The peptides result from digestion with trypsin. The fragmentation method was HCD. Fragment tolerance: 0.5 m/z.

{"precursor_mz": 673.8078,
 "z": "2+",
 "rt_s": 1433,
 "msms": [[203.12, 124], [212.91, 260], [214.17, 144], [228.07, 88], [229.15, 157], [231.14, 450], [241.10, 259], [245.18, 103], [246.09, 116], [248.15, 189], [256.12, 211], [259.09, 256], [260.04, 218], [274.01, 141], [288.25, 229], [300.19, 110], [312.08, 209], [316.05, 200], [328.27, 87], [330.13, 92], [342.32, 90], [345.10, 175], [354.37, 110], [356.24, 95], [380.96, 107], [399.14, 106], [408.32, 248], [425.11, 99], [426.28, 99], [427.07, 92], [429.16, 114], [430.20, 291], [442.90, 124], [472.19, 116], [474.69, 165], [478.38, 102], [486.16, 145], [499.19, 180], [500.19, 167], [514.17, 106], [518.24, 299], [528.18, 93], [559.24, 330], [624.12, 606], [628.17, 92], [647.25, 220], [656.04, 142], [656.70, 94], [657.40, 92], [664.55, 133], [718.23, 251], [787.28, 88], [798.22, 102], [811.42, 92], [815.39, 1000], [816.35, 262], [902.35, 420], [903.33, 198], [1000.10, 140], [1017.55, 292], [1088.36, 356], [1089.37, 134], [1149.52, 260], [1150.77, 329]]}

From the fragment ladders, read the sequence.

Charge 2+ and m/z 673.8078 put the neutral mass of the precursor at 1345.601 Da.

y ladder, starting at 19.018 for water plus a proton, read from the C-terminus:
y2 288.25: +269.23 = tentatively L/I + R, order unknown
y4 518.24: +229.99 = tentatively D + D, or E + T, or M + V, order unknown
y5 647.25: +129.01 = E
y6 718.23: +70.98 = A
y7 815.39: +97.16 = P
y8 902.35: +86.96 = S
y9 1017.55: +115.20 = D
y10 1088.36: +70.81 = A
The gap from the last y ion to the whole peptide (MH+) is 258.25, which corresponds to a gap consistent with E + E

Starting from a proton (1.007), the b series reads from the N-terminus:
b2 259.09: +258.08 = a gap consistent with E + E
b3 330.13: +71.04 = A

Putting the steps together: [258.08]ADSPAE[229.99][269.23]. This is not a full sequence.

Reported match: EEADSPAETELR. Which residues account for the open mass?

EE accounts for the 258.08 gap (calc. 258.085).
TE accounts for the 229.99 gap (calc. 230.090).
LR accounts for the 269.23 gap (calc. 269.185).
Calculated mass 1345.600 Da; observed 1345.601 Da.

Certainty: 0.99
Identified fragments: a2 = 231.14, b2-H2O = 241.10, b2 = 259.09, y2 = 288.25, b3-H2O = 312.08, b3 = 330.13, y7^2 = 408.32, b5-H2O = 514.17, y4 = 518.24, y5 = 647.25, y6 = 718.23, y7 = 815.39, y7+i = 816.35, y8 = 902.35, y8+i = 903.33, y9 = 1017.55, y10 = 1088.36, y10+i = 1089.37